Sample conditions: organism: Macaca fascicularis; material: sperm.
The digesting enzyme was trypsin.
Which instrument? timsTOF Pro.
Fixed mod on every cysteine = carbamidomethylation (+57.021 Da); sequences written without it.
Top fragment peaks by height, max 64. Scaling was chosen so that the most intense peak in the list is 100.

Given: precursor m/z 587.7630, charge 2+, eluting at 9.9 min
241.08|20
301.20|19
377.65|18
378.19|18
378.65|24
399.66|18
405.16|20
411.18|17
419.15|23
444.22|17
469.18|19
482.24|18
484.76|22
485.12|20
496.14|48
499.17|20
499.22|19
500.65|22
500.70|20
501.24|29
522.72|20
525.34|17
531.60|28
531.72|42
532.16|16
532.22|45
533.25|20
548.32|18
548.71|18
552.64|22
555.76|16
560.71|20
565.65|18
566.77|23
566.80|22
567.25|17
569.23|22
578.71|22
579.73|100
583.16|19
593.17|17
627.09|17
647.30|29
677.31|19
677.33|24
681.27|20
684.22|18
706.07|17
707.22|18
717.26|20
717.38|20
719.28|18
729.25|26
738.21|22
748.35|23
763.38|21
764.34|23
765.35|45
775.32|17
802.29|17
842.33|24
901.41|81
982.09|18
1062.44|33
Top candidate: LCHSSQEWK
Confidence in the match: 60%
Alternative assignments: other (prob. 40%)
Observed mass: 1173.511 Da
Peak identities:
* 677.33 = y5
* 764.34 = y6
* 901.41 = y7
* 411.18 = b3
* 842.33 = b7
* 444.22 = y3-18
* 522.72 = y8-17^2